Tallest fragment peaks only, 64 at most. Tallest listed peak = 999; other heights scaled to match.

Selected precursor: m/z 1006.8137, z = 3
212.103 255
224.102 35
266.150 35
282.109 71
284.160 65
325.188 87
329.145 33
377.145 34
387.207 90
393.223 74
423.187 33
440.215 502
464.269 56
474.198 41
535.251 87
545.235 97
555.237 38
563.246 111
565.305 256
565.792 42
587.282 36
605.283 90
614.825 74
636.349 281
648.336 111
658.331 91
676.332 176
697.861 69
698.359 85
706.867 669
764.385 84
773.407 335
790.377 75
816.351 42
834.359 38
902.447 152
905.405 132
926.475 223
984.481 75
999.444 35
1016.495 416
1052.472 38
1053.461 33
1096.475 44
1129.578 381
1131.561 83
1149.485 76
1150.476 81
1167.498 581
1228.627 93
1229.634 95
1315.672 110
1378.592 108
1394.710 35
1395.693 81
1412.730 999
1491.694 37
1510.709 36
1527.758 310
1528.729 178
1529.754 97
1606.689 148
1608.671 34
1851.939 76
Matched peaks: [(212.103, "int(PN)"), (266.150, "int(PSV-H2O)"), (284.160, "int(PSV)"), (325.188, "int(PNI)"), (329.145, "int(PSGS)"), (377.145, "int(NDF)"), (387.207, "y7 2+"), (393.223, "y3"), (440.215, "int(DPNI)"), (464.269, "y4"), (474.198, "int(FDPN)"), (535.251, "a6"), (545.235, "b6-H2O"), (563.246, "b6"), (565.305, "y5"), (614.825, "y11 2+"), (636.349, "y6"), (648.336, "a7"), (676.332, "b7"), (697.861, "y13-H2O 2+"), (698.359, "y13-NH3 2+"), (706.867, "y13 2+"), (764.385, "y14 2+"), (773.407, "y7"), (790.377, "b8"), (902.447, "y8"), (905.405, "b9"), (926.475, "y17 2+"), (1016.495, "y9"), (1052.472, "b10"), (1129.578, "y10"), (1149.485, "b11-H2O"), (1150.476, "b11-NH3"), (1167.498, "b11"), (1228.627, "y11"), (1229.634, "y11 isotope"), (1315.672, "y12"), (1378.592, "b13"), (1394.710, "y13-H2O"), (1395.693, "y13-NH3"), (1412.730, "y13"), (1491.694, "b14"), (1510.709, "y14-NH3"), (1527.758, "y14"), (1606.689, "b15"), (1851.939, "y17")]
First choice: APSGSYINDFDPNIDPSVLNEHATAAFR (confidence 0.98)
Modified residues: none | Calculated monoisotopic mass: 3017.4155 Da | Intensity explained: 88% | Bonds covered: 19 of 27 | Stretches of unproven order: A1-Y6, P12-N13, A26-R28

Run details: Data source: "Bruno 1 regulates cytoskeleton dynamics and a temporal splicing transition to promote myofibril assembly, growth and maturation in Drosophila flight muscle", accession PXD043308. This one is from Drosophila melanogaster. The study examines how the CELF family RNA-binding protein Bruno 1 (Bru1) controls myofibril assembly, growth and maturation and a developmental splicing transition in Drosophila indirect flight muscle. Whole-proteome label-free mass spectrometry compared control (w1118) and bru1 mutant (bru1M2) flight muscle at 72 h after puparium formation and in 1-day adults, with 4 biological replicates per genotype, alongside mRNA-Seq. Experimental condition: material: flight muscle. Cleaved with trypsin. Precursors were fragmented using HCD; instrument: Q Exactive HF.